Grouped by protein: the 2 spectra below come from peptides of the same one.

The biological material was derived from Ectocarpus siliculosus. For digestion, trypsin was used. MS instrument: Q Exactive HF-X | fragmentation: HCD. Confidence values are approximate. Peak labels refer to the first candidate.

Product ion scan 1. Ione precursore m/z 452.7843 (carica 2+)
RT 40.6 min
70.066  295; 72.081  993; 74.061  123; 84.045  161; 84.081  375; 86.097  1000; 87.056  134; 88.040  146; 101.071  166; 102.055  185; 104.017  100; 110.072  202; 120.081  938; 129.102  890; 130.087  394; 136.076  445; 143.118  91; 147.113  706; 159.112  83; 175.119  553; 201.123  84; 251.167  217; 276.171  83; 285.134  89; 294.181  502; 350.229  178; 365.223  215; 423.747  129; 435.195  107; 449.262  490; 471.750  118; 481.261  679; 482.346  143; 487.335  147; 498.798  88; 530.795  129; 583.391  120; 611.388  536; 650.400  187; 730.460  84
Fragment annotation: 147.113 y1 +K, 294.181 y2 +F, 482.346 b4, 611.388 b5 +E, 129.102 y1-H2O, 130.087 y1-NH3, 276.171 y2-H2O, 730.460 y6-H2O, 583.391 a5, 72.081 imm. V, 84.045 imm. E-H2O, 84.081 imm. K-NH3, 86.097 imm. L/I, 102.055 imm. E, 120.081 imm. F
First choice: RLIVEFK, very likely, 95%

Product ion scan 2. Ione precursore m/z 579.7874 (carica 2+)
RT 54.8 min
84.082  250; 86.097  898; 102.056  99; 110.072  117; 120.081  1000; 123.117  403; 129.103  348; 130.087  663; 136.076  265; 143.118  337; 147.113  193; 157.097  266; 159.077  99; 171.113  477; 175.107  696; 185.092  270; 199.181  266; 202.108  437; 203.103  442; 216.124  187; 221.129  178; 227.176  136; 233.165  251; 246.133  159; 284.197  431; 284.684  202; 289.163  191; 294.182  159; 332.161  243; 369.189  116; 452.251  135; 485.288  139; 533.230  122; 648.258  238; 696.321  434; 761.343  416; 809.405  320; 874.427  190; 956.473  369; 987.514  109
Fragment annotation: 147.113 y1 +K, 294.182 y2 +F, 452.251 y4 +GT, 696.321 y6 +DE, 809.405 y7 +I, 956.473 y8 +F, 203.103 b2 +TT, 129.103 y1-H2O, 130.087 y1-NH3, 185.092 b2-H2O, 332.161 b3-H2O, 175.107 a2, 159.077 GT internal, 84.082 imm. K-NH3, 86.097 imm. L/I, 102.056 imm. E, 120.081 imm. F
First choice: TTFIDEGTFK, near certain, 99%
Probable second peptide in the scan: AVLILDEDGGR, charge 2, m/z 579.31; its peaks: 171.113 b2, 284.197 b3, 289.163 y3, 533.230 y5, 648.258 y6, 761.343 y7, 874.427 y8, 987.514 y9

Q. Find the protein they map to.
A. Uncharacterized protein (Esi_0069_0028, D8LRL0).

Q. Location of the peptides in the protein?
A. RLIVEFK (135-141), TTFIDEGTFK (239-248).

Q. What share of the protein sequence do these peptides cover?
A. Covered residues: 17/299 (6%).